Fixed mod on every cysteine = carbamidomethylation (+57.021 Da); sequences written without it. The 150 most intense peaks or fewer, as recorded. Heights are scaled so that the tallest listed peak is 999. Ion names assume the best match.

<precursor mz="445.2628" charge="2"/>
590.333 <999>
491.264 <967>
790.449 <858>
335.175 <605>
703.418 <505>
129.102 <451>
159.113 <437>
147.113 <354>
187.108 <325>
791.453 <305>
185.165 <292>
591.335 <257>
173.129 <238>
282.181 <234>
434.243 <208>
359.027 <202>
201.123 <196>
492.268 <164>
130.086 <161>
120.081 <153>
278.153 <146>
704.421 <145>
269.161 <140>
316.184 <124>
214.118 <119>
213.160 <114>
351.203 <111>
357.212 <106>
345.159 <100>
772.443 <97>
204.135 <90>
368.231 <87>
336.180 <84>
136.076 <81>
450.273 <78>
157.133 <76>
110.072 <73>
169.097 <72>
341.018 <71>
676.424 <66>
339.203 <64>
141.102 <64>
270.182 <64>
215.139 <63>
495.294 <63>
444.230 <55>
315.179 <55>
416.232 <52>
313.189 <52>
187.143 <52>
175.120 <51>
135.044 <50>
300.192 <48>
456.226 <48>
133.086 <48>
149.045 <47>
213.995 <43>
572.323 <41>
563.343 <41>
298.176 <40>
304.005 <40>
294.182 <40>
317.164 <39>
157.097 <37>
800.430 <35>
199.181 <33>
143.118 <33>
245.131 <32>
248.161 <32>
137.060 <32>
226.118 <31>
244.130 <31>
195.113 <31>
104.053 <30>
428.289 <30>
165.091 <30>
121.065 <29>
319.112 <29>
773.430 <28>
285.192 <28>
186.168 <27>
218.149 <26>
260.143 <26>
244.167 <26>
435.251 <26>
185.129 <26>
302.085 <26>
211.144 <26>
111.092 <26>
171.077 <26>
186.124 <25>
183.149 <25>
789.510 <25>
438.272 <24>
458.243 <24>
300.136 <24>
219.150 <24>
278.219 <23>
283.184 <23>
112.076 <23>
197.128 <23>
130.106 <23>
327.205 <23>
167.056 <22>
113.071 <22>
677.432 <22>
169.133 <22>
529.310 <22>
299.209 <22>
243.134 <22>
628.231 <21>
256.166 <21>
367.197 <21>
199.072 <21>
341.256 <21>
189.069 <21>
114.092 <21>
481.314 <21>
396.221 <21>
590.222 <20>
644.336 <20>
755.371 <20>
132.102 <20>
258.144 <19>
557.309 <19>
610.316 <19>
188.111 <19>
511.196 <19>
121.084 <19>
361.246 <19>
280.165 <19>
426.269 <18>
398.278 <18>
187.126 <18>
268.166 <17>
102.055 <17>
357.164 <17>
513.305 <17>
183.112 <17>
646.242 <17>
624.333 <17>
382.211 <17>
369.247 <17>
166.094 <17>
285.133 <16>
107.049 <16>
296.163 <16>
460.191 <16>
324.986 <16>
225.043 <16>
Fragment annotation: 590.333: y(6), 491.264: y(5), 790.449: y(8), 335.175: y(3), 703.418: y(7), 129.102: y(1)-H2O, 159.113: a(2), 147.113: y(1), 187.108: b(2), 791.453: y(8) 13C, 591.335: y(6) 13C, 173.129: int SI-CO, 282.181: b(3)-H2O, 434.243: y(4), 201.123: int SI, 492.268: y(5) 13C, 130.086: y(1)-NH3, 278.153: y(2), 704.421: y(7) 13C, 214.118: int GVG, 357.212: int SIVG, 345.159: int GVGM, 772.443: y(8)-H2O, 336.180: y(3) 13C, 169.097: b(2)-H2O, 270.182: int IVG, 416.232: y(4)-H2O, 313.189: int VGVG, 300.192: b(3), 317.164: y(3)-H2O, 157.097: int VG, 104.053: imm M, 773.430: y(8)-NH3, 260.143: y(2)-H2O, 435.251: y(4) 13C, 438.272: b(5)-H2O, 283.184: b(3)-H2O 13C, 130.106: y(1)-H2O 13C, 256.166: int VGV, 189.069: int GM, 188.111: b(2) 13C, 183.112: int SI-H2O, 369.247: int IVGV
Call: VSIVGVGMK
Confidence: 99%
Alternatives: none
Theoretical neutral mass: 888.5103 Da
Precursor error: +0.9 ppm
Bond coverage: 8 of 8
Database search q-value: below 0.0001
Protein match: Aspartokinase (lysC, A0AAI8ML20)
Location: 339-347
Measured neutral mass: 888.511 Da
Order not shown by the fragments: none
Likely co-fragmented peptide: VLITTLTK (2+, m/z 444.79): 213.160: b(2), 248.161: y(2), 361.246: y(3), 563.343: y(5), 676.424: y(6), 789.510: y(7)

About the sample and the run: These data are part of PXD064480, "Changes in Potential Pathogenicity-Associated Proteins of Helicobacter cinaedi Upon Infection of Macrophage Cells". Sample: Helicobacter cinaedi CCUG 18818 = ATCC BAA-847. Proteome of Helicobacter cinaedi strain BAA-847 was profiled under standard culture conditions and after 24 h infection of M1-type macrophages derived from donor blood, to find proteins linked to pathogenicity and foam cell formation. The proteins underwent trypsin digestion. Instrument of acquisition: Q Exactive HF.